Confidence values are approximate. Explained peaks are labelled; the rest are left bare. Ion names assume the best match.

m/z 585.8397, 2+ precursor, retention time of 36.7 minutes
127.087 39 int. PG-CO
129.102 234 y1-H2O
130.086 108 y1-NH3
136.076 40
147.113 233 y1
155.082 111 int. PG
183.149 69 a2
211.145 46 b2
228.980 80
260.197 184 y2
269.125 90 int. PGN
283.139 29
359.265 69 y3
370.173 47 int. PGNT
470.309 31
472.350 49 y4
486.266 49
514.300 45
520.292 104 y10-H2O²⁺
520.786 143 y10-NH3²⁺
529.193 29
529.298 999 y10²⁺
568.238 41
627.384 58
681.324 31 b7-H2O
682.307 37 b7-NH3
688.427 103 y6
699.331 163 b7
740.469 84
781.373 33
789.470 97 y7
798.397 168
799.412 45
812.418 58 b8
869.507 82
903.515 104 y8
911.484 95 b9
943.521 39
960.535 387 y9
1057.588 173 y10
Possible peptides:
1) IPGNTSEIVIK: 99%
Elemental formula: C52H91N13O17
Calculated monoisotopic mass: 1169.6656 Da
Error: -0.6 ppm
Share of listed intensity explained: 82%
Observed mass: 1169.665 Da

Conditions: Recorded for this sample: organism: Metallosphaera javensis; material: whole cells; treatment: none (host monoculture). Peptides were produced with trypsin as the protease. MS/MS on Orbitrap Exploris 480, fragmentation by HCD.